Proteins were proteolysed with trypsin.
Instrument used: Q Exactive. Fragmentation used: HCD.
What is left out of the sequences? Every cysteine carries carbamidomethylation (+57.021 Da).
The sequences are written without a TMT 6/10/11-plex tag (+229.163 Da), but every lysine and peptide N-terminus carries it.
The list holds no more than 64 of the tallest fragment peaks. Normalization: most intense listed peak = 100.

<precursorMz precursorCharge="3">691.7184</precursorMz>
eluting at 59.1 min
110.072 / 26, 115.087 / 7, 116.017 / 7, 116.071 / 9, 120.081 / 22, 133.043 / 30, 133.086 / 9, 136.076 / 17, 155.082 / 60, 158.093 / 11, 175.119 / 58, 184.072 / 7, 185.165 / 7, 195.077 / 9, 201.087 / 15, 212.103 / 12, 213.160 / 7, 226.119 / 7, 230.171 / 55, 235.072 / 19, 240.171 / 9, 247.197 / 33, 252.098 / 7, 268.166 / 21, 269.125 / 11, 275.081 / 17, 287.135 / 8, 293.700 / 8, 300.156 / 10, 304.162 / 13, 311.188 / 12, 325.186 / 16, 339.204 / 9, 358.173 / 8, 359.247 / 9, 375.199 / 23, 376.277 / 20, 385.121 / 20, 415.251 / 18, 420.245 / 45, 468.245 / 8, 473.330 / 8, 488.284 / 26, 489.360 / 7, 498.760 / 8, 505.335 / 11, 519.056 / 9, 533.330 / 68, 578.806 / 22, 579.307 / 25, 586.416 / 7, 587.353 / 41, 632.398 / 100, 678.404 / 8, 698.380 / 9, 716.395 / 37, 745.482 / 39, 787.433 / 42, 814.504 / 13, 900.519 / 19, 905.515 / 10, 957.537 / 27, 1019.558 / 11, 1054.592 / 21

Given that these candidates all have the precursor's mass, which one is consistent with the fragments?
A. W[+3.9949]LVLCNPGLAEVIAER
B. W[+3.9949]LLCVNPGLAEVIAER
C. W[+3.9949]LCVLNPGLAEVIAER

A, W[+3.9949]LVLCNPGLAEVIAER. Matching the b and y ions to the spectrum gives 16 for A, 14 for B and 14 for C.

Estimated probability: 90%
Marked peaks:
b3	632.398
b2	533.330
int(PG)	155.082
y1	175.119
whole tag	230.171
b1	420.245
y7	787.433
y5	587.353
b4	745.482
y6	716.395
imm C(cam)	133.043
y9	957.537
y4	488.284
y3	375.199
int(PGL)	268.166
y10	1054.592
y8	900.519
int(CN)	275.081
int(AE)	201.087
y2	304.162
int(NP)	212.103
int(NPG)	269.125
b6	1019.558
y1-NH3	158.093
a2	505.335
int(AEV)	300.156
b5	905.515
y6-H2O	698.380
int(PGLA)	339.204
int(PGLAE)	468.245
y2-NH3	287.135
y3-NH3	358.173
int(LV-CO)	185.165
int(LV)	213.160